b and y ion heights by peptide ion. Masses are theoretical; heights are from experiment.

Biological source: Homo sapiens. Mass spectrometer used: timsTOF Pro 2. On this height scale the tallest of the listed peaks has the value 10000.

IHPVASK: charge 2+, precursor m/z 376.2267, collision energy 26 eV
234.145 ... 1530 "y2"
251.150 ... 4119 "b2"
305.182 ... 9766 "y3"
404.250 ... 7881 "y4"
501.303 ... 10000 "y5"
638.362 ... 4824 "y6"

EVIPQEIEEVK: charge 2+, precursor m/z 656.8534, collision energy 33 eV
229.118 ... 3560 "b2"
246.181 ... 1978 "y2"
342.202 ... 1626 "b3"
439.255 ... 945 "b4"
504.266 ... 1450 "y4"
617.350 ... 1890 "y5"
696.356 ... 1208 "b6"
746.393 ... 1868 "y6"
809.440 ... 1736 "b7"
874.452 ... 1494 "y7"
938.483 ... 967 "b8"
971.504 ... 10000 "y8"
1067.526 ... 1099 "b9"
1084.589 ... 2219 "y9"
1183.657 ... 945 "y10"

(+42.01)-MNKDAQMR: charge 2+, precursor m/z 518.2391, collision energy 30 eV
306.159 ... 1599 "y2"
416.196 ... 1355 "b3"
434.218 ... 2546 "y3"
505.255 ... 2385 "y4"
531.223 ... 2168 "b4"
602.260 ... 1030 "b5"
620.282 ... 10000 "y5"
748.377 ... 3523 "y6"
862.420 ... 4038 "y7"